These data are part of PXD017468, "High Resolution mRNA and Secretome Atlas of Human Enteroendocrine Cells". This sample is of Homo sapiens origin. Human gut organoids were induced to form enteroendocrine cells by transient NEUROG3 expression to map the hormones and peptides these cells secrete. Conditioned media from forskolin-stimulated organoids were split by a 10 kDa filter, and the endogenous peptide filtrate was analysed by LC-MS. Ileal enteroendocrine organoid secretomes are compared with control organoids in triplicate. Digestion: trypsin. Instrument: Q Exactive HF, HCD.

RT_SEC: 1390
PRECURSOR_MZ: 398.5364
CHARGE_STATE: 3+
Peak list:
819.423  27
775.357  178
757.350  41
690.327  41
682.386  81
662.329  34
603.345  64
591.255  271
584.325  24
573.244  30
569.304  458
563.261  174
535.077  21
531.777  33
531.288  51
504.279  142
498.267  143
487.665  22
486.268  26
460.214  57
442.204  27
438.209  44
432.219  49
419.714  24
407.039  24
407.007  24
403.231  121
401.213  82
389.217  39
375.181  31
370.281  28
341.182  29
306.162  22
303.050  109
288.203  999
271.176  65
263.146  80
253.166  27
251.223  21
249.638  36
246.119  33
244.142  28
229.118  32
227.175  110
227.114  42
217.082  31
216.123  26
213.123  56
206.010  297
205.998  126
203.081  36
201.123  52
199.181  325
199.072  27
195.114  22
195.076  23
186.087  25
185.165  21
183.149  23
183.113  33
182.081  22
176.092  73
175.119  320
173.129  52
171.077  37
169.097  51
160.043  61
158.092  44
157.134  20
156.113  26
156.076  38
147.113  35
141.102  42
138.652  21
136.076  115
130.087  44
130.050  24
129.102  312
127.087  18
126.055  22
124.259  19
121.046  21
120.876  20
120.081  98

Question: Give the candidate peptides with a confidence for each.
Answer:
1. MSRSEVTDLR (99%)

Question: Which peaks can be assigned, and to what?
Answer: 158.092 y1-NH3, 175.119 y1, 271.176 y2-NH3, 288.203 y2, 375.181 b3, 401.213 y7-H2O^2, 403.231 y3, 460.214 int(SRSE), 486.268 y4-H2O, 504.279 y4, 531.777 y9^2, 563.261 a5, 573.244 b5-H2O, 591.255 b5, 603.345 y5, 662.329 a6, 690.327 b6, 819.423 y7

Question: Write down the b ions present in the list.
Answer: b3, b5 and b6.

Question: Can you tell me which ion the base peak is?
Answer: What appears at m/z 288.203 is y2, namely the last 2 residues (LR), charge 1+.

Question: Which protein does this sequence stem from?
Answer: Keratin, type I cytoskeletal 19 (KRT19, P08727), residues 291 to 300.

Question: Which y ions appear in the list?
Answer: y1, y2, y3, y4, y5, y7 and y9.